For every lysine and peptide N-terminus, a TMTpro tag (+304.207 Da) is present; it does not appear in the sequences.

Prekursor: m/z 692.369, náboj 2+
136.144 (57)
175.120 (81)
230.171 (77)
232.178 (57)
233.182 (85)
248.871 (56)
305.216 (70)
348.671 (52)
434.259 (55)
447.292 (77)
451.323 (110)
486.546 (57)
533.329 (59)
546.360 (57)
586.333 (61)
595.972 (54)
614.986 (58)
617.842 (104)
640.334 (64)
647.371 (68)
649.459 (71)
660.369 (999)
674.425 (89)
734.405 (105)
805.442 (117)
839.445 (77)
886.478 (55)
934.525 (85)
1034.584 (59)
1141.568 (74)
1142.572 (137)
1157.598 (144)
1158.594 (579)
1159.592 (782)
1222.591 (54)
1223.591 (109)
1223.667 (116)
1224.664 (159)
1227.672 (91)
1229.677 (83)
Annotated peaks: 175.12 is y1 | 305.22 is whole tag | 434.26 is b1 | 533.33 is b2 | 586.33 is y5-CH4SO | 647.37 is b3 | 660.37 is precursor-CH4SO^2 | 734.41 is b4 | 886.48 is y8-CH4SO | 934.53 is b6
Interpretation: EVNSLSQM[+15.9949]R
Reliability: probable, 90%
Lower-ranked matches: -
Modified residues: oxidation on M8; Intensity explained: 31%; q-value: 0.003; Precursor neutral mass: 1382.723 Da; Order not fixed by the main ion series: L5-S6, Q7-M8

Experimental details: The sample derives from Mus musculus. Conditions of this sample: run type: fraction series; material: hippocampus; fraction: 34. Cleavage enzyme: trypsin. Spectra from Orbitrap Exploris 480, fragmentation method HCD.